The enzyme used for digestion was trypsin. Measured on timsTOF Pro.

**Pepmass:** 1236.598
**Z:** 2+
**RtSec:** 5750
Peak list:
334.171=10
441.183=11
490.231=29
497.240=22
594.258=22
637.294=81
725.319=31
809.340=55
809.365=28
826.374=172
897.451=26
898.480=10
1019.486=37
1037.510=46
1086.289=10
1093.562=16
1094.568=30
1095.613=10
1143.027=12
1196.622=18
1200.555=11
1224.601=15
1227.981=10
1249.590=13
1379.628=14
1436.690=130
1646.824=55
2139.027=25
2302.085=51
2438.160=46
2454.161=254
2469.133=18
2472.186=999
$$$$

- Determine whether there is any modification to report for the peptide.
  The answer is no.

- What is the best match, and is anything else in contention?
  AVYYNNTPIPDMPVFLFEGER [99%]

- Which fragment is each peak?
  {"490.231": "y4", "637.294": "y5", "897.451": "y7", "1093.562": "y9", "1224.601": "y10", "1436.690": "y12", "1646.824": "y14", "2139.027": "y18", "2302.085": "y19", "334.171": "b3", "497.240": "b4", "725.319": "b6", "826.374": "b7", "1379.628": "b12", "1143.027": "y19-NH3++", "594.258": "b5-NH3", "809.340": "b7-NH3", "1019.486": "b9-NH3", "2472.186": "prec", "441.183": "int(PDMP)"}

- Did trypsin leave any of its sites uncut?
  No, none.